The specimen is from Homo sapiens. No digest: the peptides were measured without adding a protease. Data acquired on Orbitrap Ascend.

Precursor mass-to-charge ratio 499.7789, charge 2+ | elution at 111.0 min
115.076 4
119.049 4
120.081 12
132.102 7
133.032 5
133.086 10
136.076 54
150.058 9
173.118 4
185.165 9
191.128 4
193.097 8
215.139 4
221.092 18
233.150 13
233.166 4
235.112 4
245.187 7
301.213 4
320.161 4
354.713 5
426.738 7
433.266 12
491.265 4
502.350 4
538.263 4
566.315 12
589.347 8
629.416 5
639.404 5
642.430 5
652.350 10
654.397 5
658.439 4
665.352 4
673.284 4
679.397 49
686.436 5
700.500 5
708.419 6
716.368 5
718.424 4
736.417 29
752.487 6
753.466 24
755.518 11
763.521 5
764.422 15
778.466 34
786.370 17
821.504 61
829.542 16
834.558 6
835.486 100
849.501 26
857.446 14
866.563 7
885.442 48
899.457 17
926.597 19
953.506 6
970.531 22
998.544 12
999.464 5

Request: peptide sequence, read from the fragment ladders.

Precursor neutral mass is 997.543 Da (m/z 499.7789, charge state 2+).

The y series is read from the C-terminus and starts from water plus a proton (19.018):
y1 150.058: +131.040 = M
y(n) 566.315: +416.257 = a gap of unknown composition
y(n) 679.397: +113.082 = L/I
y(n) 778.466: +99.069 = V
y(n) 835.486: +57.020 = G
Last y ion to whole peptide (MH+): 163.06 = Y

The b ions, taken from the N-terminus, build up from a proton (1.007):
b2 221.092: +220.085 = a gap that could be G + Y
b3 320.161: +99.069 = V
b5 589.347: +269.186 = a gap that could be L/I + R
b6 736.417: +147.070 = F
b7 849.501: +113.084 = L/I
What is left from the last b ion to MH+ less water: 131.04 = M

Given the precursor mass, the b ion at 589.347 and the y ion at 566.315 break bonds that are 156.10 apart: R

YGVLRFIM is the matched peptide, and its calculated mass is 997.542 Da. Telling L from I takes more than these masses.

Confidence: 0.99
Fragment annotation: 120.081 = imm(F), 136.076 = imm(Y), 150.058 = y1, 193.097 = a2, 221.092 = b2, 320.161 = b3, 491.265 = parent-NH3++, 566.315 = y4, 589.347 = b5, 679.397 = y5, 708.419 = a6, 736.417 = b6, 778.466 = y6, 821.504 = a7, 835.486 = y7, 849.501 = b7, 998.544 = parent